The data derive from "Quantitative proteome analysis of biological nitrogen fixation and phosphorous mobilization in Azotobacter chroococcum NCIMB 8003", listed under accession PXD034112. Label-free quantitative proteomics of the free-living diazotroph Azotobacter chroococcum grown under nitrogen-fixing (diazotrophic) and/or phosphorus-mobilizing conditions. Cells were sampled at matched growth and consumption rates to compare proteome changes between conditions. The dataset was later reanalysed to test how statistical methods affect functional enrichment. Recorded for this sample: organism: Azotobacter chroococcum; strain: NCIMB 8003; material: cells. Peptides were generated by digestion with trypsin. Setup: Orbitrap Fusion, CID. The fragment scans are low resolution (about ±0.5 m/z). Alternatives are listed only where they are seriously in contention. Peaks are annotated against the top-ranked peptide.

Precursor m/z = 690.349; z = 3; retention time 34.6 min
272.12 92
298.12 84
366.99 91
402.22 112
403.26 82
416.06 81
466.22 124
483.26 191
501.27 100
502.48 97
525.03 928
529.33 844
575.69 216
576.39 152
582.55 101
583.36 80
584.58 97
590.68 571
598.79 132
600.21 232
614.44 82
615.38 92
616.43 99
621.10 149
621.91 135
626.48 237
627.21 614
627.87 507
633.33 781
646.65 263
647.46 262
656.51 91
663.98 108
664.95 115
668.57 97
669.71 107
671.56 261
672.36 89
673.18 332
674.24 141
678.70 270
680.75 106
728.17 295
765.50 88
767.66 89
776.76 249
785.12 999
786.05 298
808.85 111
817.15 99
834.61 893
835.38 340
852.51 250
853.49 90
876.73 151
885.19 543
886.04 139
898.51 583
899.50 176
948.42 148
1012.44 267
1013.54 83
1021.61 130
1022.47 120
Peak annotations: 402.22 y3 or b4, 483.26 b5-18, 501.27 b5, 525.03 y8(2+), 582.55 y9(2+), 590.68 y14(3+), 600.21 y5, 615.38 b6, 633.33 y15(3+), 646.65 y10(2+), 728.17 y11(2+), 785.12 y12(2+), 834.61 y13(2+) or b14(2+), 885.19 y14(2+), 1021.61 b9
Proposed sequence: GDQTVNYKDYERPTVQR - 0.98
Share of listed intensity explained: 40%
Stretches of unproven order: G1-D2, T4-V5, Y10-R12, P13-R17